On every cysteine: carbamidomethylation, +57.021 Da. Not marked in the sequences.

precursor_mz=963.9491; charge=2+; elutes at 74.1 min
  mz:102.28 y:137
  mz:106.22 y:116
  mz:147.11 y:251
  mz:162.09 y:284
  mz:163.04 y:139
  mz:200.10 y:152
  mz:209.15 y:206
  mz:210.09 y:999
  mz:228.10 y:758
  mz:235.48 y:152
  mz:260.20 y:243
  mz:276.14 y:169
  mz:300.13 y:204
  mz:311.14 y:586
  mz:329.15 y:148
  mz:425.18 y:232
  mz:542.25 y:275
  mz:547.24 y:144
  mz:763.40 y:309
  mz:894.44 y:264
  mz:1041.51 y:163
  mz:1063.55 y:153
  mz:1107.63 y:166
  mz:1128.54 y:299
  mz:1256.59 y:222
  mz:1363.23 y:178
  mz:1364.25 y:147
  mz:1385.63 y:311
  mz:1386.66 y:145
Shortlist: {"[Acetyl]-NATNVEQSFMTMAAEIK": 0.90}
Modifications: acetylation on the N-terminus
Elemental formula: C81H131N21O29S2
Theoretical neutral mass: 1925.8863 Da
Error: -1.4 ppm
Matched intensity: 69%
Bond coverage: 10 of 16
Protein: Ras-related protein Rab-1A (RAB1A, P62820)
Position in protein: 157-173
Species: Homo sapiens
Annotated peaks:
147.11 y1 +K
260.20 y2 +I
763.40 y7
894.44 y8 +M
1041.51 y9 +F
1128.54 y10 +S
1256.59 y11 +Q
1385.63 y12 +E
228.10 b2 +[Acetyl]-NA
329.15 b3 +T
542.25 b5 +NV
210.09 b2-H2O
311.14 b3-H2O
425.18 b4-H2O
200.10 a2

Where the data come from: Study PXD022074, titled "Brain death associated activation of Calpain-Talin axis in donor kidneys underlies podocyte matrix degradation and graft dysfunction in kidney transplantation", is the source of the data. Species of origin: Homo sapiens. The sample: run type: fraction series; material: kidney cortex biopsy, pooled; fraction: gel slice 20. Cleavage enzyme: trypsin. MS used: Q Exactive HF.